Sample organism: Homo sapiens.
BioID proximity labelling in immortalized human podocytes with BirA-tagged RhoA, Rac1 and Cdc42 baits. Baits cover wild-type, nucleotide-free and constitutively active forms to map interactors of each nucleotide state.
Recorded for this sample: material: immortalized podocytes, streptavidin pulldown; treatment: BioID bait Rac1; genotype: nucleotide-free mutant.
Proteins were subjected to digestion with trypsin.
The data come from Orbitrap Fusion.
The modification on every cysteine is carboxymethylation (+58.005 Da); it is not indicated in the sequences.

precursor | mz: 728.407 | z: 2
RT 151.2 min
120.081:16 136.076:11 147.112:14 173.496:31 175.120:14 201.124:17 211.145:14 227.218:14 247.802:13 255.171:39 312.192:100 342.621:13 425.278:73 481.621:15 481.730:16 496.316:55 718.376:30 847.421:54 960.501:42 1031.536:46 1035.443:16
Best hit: [Formyl]-ILGLAIESQDAGIK - probable
Modifications: formylation on the N-terminus
Formula: C64H110N16O22
Explained intensity: 70%
Protein match: Synaptosomal-associated protein 23 (SNAP23, O00161)
Position in protein: 27-40
Explained peaks:
m/z 147.112: y1
m/z 255.171: b2
m/z 312.192: b3
m/z 425.278: b4
m/z 496.316: b5
m/z 718.376: y7
m/z 847.421: y8
m/z 960.501: y9
m/z 1031.536: y10